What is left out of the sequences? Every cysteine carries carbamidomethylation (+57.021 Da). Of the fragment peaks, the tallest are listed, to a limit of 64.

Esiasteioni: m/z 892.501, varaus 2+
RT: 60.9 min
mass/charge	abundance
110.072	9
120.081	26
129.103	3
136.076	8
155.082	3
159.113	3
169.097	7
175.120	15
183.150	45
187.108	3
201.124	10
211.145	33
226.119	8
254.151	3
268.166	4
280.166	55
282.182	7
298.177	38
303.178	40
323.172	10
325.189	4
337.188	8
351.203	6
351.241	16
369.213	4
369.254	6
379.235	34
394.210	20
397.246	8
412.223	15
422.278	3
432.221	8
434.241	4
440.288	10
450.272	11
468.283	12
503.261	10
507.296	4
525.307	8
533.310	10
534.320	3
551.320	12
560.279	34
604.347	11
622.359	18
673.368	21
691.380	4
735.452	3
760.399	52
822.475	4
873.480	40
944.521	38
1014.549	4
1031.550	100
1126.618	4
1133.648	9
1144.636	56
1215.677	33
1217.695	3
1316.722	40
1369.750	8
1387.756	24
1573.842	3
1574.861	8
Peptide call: PLSVATALSALSLGAEQR
Confidence in the match: firm
Modified residues: none; Formula: C77H134N22O26; Theoretical neutral mass: 1782.9840 Da; Share of listed intensity explained: 78%; Protein match: Pigment epithelium-derived factor (SERPINF1, P36955); Protein's organism: Homo sapiens; Precursor neutral mass: 1782.987 Da
Peak assignments: 159.113 [int(SV-CO)], 169.097 [int(SV-H2O)], 175.120 [y_1], 183.150 [a_2], 187.108 [int(SV)], 201.124 [int(LS)], 211.145 [b_2], 280.166 [b_3-H2O], 298.177 [b_3], 303.178 [y_2], 379.235 [b_4-H2O], 397.246 [b_4], 432.221 [y_3], 440.288 [a_5], 450.272 [b_5-H2O], 468.283 [b_5], 503.261 [y_4], 551.320 [b_6-H2O], 560.279 [y_5], 622.359 [b_7-H2O], 673.368 [y_6], 760.399 [y_7], 822.475 [b_9-H2O], 873.480 [y_8], 944.521 [y_9], 1031.550 [y_10], 1126.618 [y_11-H2O], 1144.636 [y_11], 1215.677 [y_12], 1316.722 [y_13], 1369.750 [y_14-H2O], 1387.756 [y_14]

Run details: Derived from Homo sapiens. How were the ions fragmented? By HCD.